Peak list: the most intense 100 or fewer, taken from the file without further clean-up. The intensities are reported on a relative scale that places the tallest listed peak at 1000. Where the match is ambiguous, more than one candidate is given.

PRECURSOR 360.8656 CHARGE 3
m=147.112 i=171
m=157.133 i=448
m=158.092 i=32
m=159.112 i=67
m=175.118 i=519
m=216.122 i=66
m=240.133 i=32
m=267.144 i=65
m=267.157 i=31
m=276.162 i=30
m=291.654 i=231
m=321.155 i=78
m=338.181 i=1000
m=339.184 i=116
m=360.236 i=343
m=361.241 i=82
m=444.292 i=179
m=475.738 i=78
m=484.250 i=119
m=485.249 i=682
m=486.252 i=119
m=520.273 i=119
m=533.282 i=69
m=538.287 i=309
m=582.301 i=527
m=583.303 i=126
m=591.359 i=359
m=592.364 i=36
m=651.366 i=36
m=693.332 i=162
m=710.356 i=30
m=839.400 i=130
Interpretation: IKEQPFYR (99%)
Modified residues: none; Molecular formula: C51H77N13O13; Precursor mass error: -1.3 ppm; Explained intensity: 62%; Cleavages seen: 7 of 7; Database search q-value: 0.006; Stretches of unproven order: none
Ion assignments: y1-NH3 (158.092), y1 (175.118), y4²⁺ (291.654), y2-NH3 (321.155), y2 (338.181), y2 isotope (339.184), y7-NH3²⁺ (475.738), y7²⁺ (484.250), y3 (485.249), y3 isotope (486.252), y4 (582.301), y4 isotope (583.303), y5-NH3 (693.332), y5 (710.356), y6 (839.400)

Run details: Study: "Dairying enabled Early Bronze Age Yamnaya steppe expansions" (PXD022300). Experimental condition: organism: Homo sapiens; material: dental calculus (ancient). The proteins were cleaved with trypsin. Spectra from Q Exactive HF.